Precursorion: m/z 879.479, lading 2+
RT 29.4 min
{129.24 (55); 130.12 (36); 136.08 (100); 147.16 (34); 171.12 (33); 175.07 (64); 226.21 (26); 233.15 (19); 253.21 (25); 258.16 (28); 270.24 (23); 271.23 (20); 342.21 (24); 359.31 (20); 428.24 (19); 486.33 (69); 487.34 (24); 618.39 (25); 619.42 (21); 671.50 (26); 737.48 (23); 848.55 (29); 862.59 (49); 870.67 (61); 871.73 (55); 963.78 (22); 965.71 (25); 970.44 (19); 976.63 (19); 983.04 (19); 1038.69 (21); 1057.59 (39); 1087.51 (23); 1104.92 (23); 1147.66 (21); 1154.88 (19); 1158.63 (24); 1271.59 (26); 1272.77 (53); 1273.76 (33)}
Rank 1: LRTDSQSEAVAIQAIR, 99%
Molecular formula: C73H128N24O26
Monoisotopic mass: 1756.9432 Da
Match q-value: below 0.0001
Protein: Arf-GAP with GTPase, ANK repeat and PH domain-containing protein 2 (Agap2, Q3UHD9)
Residues: 917-932
Species: Mus musculus
Annotation: y1 at 175.07, b2-NH3 at 253.21, b2 at 270.24, y3-NH3 at 342.21, y3 at 359.31, b4 at 486.33, y4 at 487.34, y6 at 671.50, prec-H2O++ at 870.67, b9-H2O or y9 at 970.44, y10 at 1057.59, b10 at 1087.51, b11 at 1158.63, b12 at 1271.59, y12 at 1272.77, y12 isotope at 1273.76

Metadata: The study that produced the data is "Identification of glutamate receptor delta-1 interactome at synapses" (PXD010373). The sample originates from Mus musculus. Conditions of this sample: strain: Swiss; material: brain synaptic membrane fraction; time: postnatal day 15; extract: immunoprecipitation, on-bead tryptic digest. The peptides result from digestion with trypsin. Peptides were fragmented with HCD and the spectra were recorded on Orbitrap Fusion Lumos. Low-resolution MS/MS; allow 0.5 m/z on fragment masses.